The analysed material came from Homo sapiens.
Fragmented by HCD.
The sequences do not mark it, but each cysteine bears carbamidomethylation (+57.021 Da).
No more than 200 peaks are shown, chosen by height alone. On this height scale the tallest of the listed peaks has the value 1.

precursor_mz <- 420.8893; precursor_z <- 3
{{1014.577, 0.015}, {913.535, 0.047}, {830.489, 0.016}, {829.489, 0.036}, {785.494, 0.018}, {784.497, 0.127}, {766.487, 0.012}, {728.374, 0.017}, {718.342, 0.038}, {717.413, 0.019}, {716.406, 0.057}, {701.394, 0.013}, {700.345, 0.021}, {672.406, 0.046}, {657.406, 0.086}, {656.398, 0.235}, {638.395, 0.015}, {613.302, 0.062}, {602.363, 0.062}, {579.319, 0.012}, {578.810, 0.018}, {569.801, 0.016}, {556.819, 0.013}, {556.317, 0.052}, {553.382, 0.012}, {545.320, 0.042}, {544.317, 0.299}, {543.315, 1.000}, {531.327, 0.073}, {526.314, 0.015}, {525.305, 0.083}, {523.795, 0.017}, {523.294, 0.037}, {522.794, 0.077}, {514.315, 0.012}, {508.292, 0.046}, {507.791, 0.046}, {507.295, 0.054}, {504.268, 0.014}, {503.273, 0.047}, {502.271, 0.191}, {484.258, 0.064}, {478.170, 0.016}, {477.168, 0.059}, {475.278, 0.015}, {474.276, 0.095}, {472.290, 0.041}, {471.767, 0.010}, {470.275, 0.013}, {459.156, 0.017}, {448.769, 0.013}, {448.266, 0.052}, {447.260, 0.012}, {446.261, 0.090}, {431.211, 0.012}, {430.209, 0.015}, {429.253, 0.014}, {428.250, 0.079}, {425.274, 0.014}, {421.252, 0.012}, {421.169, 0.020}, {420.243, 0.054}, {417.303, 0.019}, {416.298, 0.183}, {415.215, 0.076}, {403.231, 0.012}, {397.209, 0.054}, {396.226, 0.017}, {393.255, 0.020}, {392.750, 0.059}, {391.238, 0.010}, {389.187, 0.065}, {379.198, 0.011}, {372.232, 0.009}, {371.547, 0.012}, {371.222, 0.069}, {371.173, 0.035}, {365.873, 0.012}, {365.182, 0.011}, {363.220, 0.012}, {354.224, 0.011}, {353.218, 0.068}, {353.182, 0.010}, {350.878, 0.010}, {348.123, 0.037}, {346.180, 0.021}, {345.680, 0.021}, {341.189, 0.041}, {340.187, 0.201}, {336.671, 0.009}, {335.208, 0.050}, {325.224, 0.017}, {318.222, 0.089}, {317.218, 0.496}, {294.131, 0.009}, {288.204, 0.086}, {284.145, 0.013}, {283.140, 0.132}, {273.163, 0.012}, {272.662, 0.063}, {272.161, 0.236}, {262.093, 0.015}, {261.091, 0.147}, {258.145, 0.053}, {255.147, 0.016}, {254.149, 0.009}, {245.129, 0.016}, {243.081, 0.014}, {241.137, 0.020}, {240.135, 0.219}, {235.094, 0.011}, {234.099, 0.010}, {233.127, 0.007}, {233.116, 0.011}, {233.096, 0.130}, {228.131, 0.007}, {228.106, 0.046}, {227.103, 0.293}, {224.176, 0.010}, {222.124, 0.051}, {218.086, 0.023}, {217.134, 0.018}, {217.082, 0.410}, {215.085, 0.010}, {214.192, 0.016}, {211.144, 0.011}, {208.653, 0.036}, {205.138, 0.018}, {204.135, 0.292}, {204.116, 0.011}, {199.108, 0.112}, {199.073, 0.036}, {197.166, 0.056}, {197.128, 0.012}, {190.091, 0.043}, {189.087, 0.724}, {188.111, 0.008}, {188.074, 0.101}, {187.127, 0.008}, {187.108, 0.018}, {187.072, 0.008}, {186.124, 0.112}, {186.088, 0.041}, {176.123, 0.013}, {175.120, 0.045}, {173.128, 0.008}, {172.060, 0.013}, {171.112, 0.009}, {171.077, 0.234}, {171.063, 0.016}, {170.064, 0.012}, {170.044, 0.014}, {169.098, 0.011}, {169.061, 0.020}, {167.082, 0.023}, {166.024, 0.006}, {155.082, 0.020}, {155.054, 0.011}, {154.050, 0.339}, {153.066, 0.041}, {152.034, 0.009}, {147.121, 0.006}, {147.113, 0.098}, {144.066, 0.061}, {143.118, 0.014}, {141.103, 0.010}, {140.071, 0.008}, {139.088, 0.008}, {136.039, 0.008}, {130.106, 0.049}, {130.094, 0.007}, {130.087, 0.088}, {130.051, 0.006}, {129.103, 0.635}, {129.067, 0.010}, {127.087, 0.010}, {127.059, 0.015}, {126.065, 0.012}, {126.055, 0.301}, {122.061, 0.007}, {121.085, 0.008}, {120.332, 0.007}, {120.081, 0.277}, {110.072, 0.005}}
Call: SEMEKIPEIGK
Confidence in the match: high
Modified residues: none
Elemental formula: C54H93N13O19S
Precursor mass error: +2.3 ppm
Share of listed intensity explained: 66%
Observed mass: 1259.646 Da
Order not fixed by the main ion series: S1-E2
Annotation: y1 (147.113), y2 (204.135), y3 (317.218), y4 (446.261), y5 (543.315), y5(2+) (272.161), y6 (656.398), y7 (784.497), y7(2+) (392.750), y8 (913.535), y9(2+) (522.794), b2 (217.082), b3 (348.123), b4 (477.168), b6 (718.342), y1-H2O (129.103), y1-NH3 (130.087), y2-H2O (186.124), y2-NH3 (187.108), y4-H2O (428.250), y5-H2O (525.305), y7-H2O (766.487), y8-H2O(2+) (448.266), b2-H2O (199.073), b4-H2O (459.156), b5-H2O(2+) (294.131), a2 (189.087), prec-NH3(3+) (415.215), int(IG-CO) (143.118), int(IG) (171.112), int(PE-CO) (199.108), int(IP) (211.144), int(PE) (227.103), int(EM-CO) (233.096), int(EK-H2O) (240.135), int(EM-H2O) (243.081), int(EK) (258.145), int(EM) (261.091), int(IPE) (340.187), int(MEK-H2O) (371.173), int(MEK) (389.187), int(PEIG) (397.209), int(MEKI) (502.271), y2-H2O iso1 (187.127), a2 iso1 (190.091), y2 iso1 (205.138), b2 iso1 (218.086), int(PE) iso1 (228.106), int(EM-CO) iso1 (234.099), int(EK-H2O) iso1 (241.137), int(EM) iso1 (262.093), y5(2+) iso1 (272.662), y5(2+) iso2 (273.163), y3 iso1 (318.222), int(IPE) iso1 (341.189), y7(2+) iso1 (393.255), y4-H2O iso1 (429.253), y4 iso1 (447.260), y8-H2O(2+) iso1 (448.769), b4 iso1 (478.170), int(MEKI) iso1 (503.273), y9(2+) iso1 (523.294), y9(2+) iso2 (523.795), y5 iso1 (544.317), y5 iso2 (545.320), y6 iso1 (657.406), y7 iso1 (785.494)